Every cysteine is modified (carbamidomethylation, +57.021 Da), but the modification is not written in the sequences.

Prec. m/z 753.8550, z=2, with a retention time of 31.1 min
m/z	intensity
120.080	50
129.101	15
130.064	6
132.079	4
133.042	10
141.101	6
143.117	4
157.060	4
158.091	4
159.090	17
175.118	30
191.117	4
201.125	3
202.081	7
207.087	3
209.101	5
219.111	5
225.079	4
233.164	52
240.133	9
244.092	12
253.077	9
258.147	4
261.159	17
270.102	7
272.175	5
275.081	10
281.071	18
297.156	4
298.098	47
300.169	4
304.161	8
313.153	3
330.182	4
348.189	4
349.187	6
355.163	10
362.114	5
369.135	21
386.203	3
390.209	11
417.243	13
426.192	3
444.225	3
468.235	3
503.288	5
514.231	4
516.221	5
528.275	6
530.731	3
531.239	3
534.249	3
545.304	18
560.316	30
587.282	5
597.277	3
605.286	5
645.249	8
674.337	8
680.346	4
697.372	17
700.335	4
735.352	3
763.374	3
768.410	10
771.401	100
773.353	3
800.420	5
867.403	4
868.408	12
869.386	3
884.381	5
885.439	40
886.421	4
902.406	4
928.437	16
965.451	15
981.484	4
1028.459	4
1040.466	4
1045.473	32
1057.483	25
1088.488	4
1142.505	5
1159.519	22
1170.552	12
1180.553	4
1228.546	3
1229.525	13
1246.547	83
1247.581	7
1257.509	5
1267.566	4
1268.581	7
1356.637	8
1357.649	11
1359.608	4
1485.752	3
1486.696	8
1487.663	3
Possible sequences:
  FLSNCNPEQLER (secure)
PTMs: only the fixed ones
Molecular formula: C63H99N19O22S
Monoisotopic mass: 1505.6933 Da
Mass error: +1.4 ppm
Share of listed intensity explained: 53%
Backbone bonds with an ion: 11 of 11
Order not shown by the fragments: none
Ions assigned:
* 175.118 = y1
* 304.161 = y2
* 417.243 = y3
* 545.304 = y4
* 674.337 = y5
* 771.401 = y6
* 386.203 = y6++
* 885.439 = y7
* 1045.473 = y8
* 1159.519 = y9
* 1246.547 = y10
* 1359.608 = y11
* 261.159 = b2
* 348.189 = b3
* 158.091 = y1-NH3
* 528.275 = y4-NH3
* 868.408 = y7-NH3
* 1028.459 = y8-NH3
* 514.231 = y8-H2O++
* 1142.505 = y9-NH3
* 1228.546 = y10-H2O
* 1229.525 = y10-NH3
* 330.182 = b3-H2O
* 444.225 = b4-H2O
* 233.164 = a2
* 201.125 = int(LS)
* 202.081 = int(SN)
* 275.081 = int(NC)
* 355.163 = int(PEQ)
* 362.114 = int(SNC)
* 120.080 = immonium F
* 133.042 = immonium C(cam)

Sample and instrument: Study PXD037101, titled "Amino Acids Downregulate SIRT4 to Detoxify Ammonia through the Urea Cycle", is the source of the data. The sample was prepared from Mus musculus. The sample: material: liver; extract: carbamyl-lysine peptide immunoenrichment. Proteins were cut into peptides with trypsin. Instrument: Orbitrap Fusion Lumos (fragmentation by HCD).